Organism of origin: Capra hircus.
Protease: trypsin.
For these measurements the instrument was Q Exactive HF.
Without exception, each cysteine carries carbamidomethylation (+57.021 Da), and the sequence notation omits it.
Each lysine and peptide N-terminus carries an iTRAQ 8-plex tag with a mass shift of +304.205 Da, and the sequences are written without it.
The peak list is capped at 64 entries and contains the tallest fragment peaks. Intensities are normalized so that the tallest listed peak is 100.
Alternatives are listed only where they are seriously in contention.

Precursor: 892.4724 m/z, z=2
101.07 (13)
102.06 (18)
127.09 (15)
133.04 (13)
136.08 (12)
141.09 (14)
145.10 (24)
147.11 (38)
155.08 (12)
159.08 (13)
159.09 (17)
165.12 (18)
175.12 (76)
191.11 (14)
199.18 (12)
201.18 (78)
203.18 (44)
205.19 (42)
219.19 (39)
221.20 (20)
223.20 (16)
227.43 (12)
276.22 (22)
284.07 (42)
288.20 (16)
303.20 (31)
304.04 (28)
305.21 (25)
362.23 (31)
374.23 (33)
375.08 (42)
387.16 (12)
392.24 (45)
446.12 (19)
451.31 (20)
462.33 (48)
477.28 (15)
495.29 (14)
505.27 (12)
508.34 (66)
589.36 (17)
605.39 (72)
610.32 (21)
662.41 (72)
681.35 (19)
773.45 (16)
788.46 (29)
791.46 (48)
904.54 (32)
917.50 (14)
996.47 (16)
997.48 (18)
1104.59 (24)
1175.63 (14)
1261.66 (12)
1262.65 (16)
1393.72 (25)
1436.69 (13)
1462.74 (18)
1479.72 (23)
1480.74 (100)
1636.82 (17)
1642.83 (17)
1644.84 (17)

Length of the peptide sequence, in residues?
The peptide is 13 residues long.

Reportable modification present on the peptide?
No, none.

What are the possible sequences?
SMSAWEAQTVTLR (99%)

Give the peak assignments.
imm Q = 101.07, imm E = 102.06, imm W = 159.09, y1 = 175.12, y2 = 288.20, cleaved tag = 305.21, b1 = 392.24, a2 = 495.29, b2-H2O = 505.27, y5 = 589.36, b3 = 610.32, b4 = 681.35, y7 = 788.46, y8 = 917.50, b6 = 996.47, b6 13C = 997.48, y11 = 1261.66, b11-NH3 = 1479.72

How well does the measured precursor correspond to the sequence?
By calculation the m/z is 892.4693, which means an error of +3.4 ppm.

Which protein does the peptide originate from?
MHC class I-like antigen recognition-like domain-containing protein (A0A452DS41), residues 79 to 91; number of other genes with the same peptide: 2.